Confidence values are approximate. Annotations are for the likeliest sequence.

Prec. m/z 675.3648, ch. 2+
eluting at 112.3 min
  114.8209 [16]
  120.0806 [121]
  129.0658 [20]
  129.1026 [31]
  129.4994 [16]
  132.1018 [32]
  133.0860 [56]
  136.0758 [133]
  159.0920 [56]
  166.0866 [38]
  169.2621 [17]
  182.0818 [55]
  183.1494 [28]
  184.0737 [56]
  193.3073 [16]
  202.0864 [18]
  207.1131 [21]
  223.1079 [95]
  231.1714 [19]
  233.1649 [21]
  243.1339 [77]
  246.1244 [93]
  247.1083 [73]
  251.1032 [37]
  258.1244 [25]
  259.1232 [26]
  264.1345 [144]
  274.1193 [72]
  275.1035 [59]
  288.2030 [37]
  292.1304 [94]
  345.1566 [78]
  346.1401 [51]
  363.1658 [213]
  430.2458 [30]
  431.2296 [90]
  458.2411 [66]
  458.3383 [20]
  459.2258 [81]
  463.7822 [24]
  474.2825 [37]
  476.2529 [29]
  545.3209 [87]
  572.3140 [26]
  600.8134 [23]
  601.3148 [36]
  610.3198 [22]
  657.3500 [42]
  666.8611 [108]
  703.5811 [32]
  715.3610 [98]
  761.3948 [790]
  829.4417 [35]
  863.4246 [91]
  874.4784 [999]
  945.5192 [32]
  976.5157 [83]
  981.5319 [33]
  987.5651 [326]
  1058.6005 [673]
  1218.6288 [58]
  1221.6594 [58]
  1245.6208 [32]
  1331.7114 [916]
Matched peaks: 132.10 = y1 +L | 288.20 = y2 +R | 474.28 = y3 +W | 545.32 = y4 +A | 761.39 = y6 +SE | 874.48 = y7 +I | 987.57 = y8 +I | 1058.60 = y9 +A | 1221.66 = y10 +Y | 292.13 = b2 +QY | 363.17 = b3 +A | 476.25 = b4 +I | 1218.63 = b10 | 274.12 = b2-H2O | 275.10 = b2-NH3 | 345.16 = b3-H2O | 346.14 = b3-NH3 | 458.24 = b4-H2O | 459.23 = b4-NH3 | 572.31 = b5-NH3 | 600.81 = b10-H2O^2 | 264.13 = a2 | 258.12 = int(AW) | 136.08 = Y immonium | 159.09 = W immonium
Best candidate: QYAIISEAWRL, secure, 99%
Mods: none
Chemical formula: C63H96N16O17
Calculated mass: 1348.7139 Da
Precursor mass error: +0.8 ppm
Explained intensity: 61%
Bonds covered: 9 of 10
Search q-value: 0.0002
Precursor neutral mass: 1348.715 Da

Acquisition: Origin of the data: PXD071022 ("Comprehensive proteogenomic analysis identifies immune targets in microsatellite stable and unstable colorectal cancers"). The biological material was derived from Homo sapiens. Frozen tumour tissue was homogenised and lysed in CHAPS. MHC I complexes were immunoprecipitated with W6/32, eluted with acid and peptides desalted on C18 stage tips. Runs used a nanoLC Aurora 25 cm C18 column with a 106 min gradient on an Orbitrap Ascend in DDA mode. Sample conditions: material: primary tumor tissue (large intestine); clinical group: colorectal adenocarcinoma; extract: HLA class I peptides (W6/32 immunoprecipitation). The peptides were analyzed without enzymatic digestion. For these measurements the instrument was Orbitrap Ascend.